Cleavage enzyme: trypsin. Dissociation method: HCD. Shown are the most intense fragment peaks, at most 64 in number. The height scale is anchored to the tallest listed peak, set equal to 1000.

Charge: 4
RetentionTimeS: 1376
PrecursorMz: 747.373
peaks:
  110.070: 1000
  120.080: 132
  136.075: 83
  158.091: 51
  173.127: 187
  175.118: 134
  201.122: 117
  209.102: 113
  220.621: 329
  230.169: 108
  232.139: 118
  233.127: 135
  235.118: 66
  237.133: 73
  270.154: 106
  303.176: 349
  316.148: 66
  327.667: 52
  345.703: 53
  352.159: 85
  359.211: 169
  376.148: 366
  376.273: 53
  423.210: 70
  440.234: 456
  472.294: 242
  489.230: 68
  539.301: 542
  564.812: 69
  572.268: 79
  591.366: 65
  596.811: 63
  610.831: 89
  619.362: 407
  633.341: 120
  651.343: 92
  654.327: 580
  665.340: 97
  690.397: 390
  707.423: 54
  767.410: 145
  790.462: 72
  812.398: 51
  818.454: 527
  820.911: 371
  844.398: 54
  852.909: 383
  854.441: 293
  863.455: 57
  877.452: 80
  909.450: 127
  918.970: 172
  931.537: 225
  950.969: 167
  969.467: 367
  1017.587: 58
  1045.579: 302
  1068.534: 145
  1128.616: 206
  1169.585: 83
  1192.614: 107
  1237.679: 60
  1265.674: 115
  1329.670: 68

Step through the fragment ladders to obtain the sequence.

The precursor at m/z 747.373 with charge 4+ has a neutral mass of 2985.463 Da.

The y series goes from the C-terminus, and its starting value is water plus a proton (19.018):
y1 175.118: +156.100 = R
y2 232.139: +57.021 = G
y3 303.176: +71.037 = A
y4 440.234: +137.058 = H
y5 539.301: +99.067 = V
y6 654.327: +115.026 = D
y7 767.410: +113.083 = L/I
y8 854.441: +87.031 = S
y9 969.467: +115.026 = D
y10 1068.534: +99.067 = V
y11 1169.585: +101.051 = T
Remaining mass between the last y ion and MH+: 1816.89 = unidentified residues

b ladder (N-terminus first), start = proton (1.007):
b1 359.211: +358.204 = E with the terminal +229.16
b2 472.294: +113.083 = L/I
b3 619.362: +147.068 = F
b4 690.397: +71.035 = A
b5 818.454: +128.057 = Q
b6 931.537: +113.083 = L/I
b7 1045.579: +114.042 = N
b8 1192.614: +147.035 = M(+15.99)
b9 1329.670: +137.056 = H

b 1329.670 plus y 1169.585 differs from the neutral mass plus two protons by 488.22 = unidentified residues

That gives (+229.16)-ELFAQLNM(+15.99)H[gap 488.22]TVDSLDVHAGR; these steps do not settle the rest. L = Leu or Ile.

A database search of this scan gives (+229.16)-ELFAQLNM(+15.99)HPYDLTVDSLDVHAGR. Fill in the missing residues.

488.22 Da is PYDL, whose residues add up to 488.227.
Total: 2985.486 Da calculated, 2985.463 Da from the precursor.

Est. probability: 99%
Interpreted peaks: imm(H) at 110.070 | imm(F) at 120.080 | imm(Y) at 136.075 | y1-NH3 at 158.091 | TV-CO internal at 173.127 | y1 at 175.118 | TV internal at 201.122 | HA internal at 209.102 | y4 2+ at 220.621 | cleaved tag at 230.169 | y2 at 232.139 | HP internal at 235.118 | VH internal at 237.133 | y5 2+ at 270.154 | y3 at 303.176 | TVD internal at 316.148 | y6 2+ at 327.667 | DVH internal at 352.159 | b1 at 359.211 | PYD internal at 376.148 | y4-NH3 at 423.210 | y4 at 440.234 | b2 at 472.294 | PYDL internal at 489.230 | y5 at 539.301 | a3 at 591.366 | b3 at 619.362 | y6 at 654.327 | b9 2+ at 665.340 | b4 at 690.397 | y7 at 767.410 | a5 at 790.462 | b5 at 818.454 | b12-NH3 2+ at 844.398 | b12 2+ at 852.909 | y8 at 854.441 | b13 2+ at 909.450 | b6 at 931.537 | b14-H2O 2+ at 950.969 | y9 at 969.467 | a7 at 1017.587 | b7 at 1045.579 | y10 at 1068.534 | b8-CH4SO at 1128.616 | y11 at 1169.585 | b8 at 1192.614 | b9-CH4SO at 1265.674 | b9 at 1329.670